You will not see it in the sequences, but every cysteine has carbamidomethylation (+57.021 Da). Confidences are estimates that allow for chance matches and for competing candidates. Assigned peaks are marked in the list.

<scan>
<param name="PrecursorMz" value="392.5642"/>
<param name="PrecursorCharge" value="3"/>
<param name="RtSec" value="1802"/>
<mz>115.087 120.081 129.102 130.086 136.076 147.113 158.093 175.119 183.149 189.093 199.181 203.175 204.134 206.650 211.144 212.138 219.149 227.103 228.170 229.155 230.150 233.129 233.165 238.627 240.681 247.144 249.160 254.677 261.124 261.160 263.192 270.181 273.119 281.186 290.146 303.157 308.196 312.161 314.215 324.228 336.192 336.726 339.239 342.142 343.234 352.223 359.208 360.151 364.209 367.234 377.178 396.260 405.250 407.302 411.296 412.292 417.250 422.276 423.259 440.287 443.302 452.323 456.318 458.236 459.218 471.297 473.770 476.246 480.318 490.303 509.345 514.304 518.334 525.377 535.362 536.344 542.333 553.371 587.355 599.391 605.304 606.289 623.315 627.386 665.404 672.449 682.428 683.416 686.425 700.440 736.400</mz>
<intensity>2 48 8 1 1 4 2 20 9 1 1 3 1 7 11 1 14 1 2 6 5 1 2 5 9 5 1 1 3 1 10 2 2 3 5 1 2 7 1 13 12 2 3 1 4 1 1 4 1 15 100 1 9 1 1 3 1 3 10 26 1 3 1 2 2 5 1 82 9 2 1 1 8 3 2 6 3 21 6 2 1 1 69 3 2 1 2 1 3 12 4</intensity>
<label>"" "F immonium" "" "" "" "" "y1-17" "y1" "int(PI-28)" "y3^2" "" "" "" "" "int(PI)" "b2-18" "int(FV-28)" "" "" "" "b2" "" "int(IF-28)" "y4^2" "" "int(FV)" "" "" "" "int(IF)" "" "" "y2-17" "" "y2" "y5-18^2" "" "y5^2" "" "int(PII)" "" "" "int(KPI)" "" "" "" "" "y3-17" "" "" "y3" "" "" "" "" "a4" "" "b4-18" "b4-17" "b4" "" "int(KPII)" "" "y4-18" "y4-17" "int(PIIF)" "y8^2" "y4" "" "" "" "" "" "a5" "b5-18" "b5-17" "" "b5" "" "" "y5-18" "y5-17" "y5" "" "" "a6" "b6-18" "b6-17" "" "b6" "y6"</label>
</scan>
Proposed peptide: TKPIIFVSDR
Certainty: 98%
Close rivals: nothing close
Elemental formula: C54H90N14O15
Theoretical neutral mass: 1174.6710 Da
Precursor error: -0.2 ppm
Share of listed intensity explained: 76%
Bonds covered: 7 of 9
Neutral mass: 1174.671 Da

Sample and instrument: Experimental condition: run type: standard. Fragmentation | HCD. These are synthetic peptides, not a digest.